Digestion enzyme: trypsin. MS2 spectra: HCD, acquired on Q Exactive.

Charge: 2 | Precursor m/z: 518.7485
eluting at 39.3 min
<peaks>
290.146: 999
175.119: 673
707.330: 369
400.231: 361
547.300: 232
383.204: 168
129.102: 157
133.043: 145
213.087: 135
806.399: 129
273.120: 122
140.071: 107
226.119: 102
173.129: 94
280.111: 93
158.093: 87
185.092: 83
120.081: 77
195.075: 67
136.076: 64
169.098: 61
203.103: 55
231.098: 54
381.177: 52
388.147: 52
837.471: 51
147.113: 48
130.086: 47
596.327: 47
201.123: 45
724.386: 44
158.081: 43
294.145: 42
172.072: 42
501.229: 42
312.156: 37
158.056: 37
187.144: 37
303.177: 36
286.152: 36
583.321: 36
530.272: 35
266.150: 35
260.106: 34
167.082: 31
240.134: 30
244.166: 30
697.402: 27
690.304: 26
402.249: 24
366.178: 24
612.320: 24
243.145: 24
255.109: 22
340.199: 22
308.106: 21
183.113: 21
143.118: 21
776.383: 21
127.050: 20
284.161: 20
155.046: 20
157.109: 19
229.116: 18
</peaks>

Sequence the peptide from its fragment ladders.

Neutral mass 1035.482 Da (precursor m/z 518.7485, 2+).

Here is the y series, read from the C-terminus and starting from water plus a proton (19.018):
y1 175.119: +156.101 = R
y2 303.177: +128.058 = Q
y3 400.231: +97.054 = P
y4 547.300: +147.069 = F
y5 707.330: +160.030 = C(+57.02)
y6 806.399: +99.069 = V
Intact peptide (MH+) less the final y ion: 230.09 = a gap that fits E + T, or M + V (order open)

Putting the steps together: (230.09 Da)VC(+57.02)FPQR. This is not a full sequence.

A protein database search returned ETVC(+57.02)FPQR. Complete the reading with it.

230.09 Da is ET, whose residues add up to 230.090.
The peptide's calculated mass is 1035.481 Da.

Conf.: very high
Explained peaks:
y(1) 175.119
y(5) 707.330
y(3) 400.231
y(4) 547.300
y(3)-NH3 383.204
immonium C(cam) 133.043
b(2)-H2O 213.087
y(6) 806.399
internal-PQ 226.119
internal-TV-CO 173.129
internal-C(+57.02)F-CO 280.111
y(1)-NH3 158.093
immonium F 120.081
a(2) 203.103
b(2) 231.098
internal-TV 201.123
b(3)-H2O 312.156
y(2) 303.177
y(2)-NH3 286.152
y(4)-NH3 530.272
internal-VC(+57.02) 260.106
y(5)-NH3 690.304
internal-C(+57.02)F 308.106
internal-TV-H2O 183.113
y(1)-H2O 157.109